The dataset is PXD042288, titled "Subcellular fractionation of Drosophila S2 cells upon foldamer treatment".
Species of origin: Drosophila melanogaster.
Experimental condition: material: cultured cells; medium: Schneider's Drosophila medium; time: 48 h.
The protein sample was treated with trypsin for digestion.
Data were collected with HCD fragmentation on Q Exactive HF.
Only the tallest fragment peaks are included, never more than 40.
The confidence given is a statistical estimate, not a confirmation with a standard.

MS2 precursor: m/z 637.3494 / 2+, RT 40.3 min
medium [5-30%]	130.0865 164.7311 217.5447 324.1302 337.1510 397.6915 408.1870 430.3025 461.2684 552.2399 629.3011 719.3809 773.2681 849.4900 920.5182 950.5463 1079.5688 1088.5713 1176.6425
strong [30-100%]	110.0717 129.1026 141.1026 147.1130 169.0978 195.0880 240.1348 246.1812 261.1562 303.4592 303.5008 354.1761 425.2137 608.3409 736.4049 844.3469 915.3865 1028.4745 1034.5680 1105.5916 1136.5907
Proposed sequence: PAANAIQFTVNK
Reliability: high, 99%
Modifications: none
Precursor error: +1.3 ppm
Intensity explained: 53%
Backbone bonds with an ion: 10 of 11
Source protein: Ribonucleoside-diphosphate reductase large subunit (RnrL, P48591)
Location: 754-765
Organism: Drosophila melanogaster
Observed mass: 1272.684 Da
Ions assigned:
y1-18 129.1026
y1-17 130.0865
a2 141.1026
y1 147.1130
b2 169.0978
b3 240.1348
y2 261.1562
b4-17 337.1510
b4 354.1761
b5-17 408.1870
b5 425.2137
y4 461.2684
y5 608.3409
y6-17 719.3809
y6 736.4049
y7 849.4900
y8 920.5182
y9 1034.5680
y10-17 1088.5713
y10 1105.5916
y11 1176.6425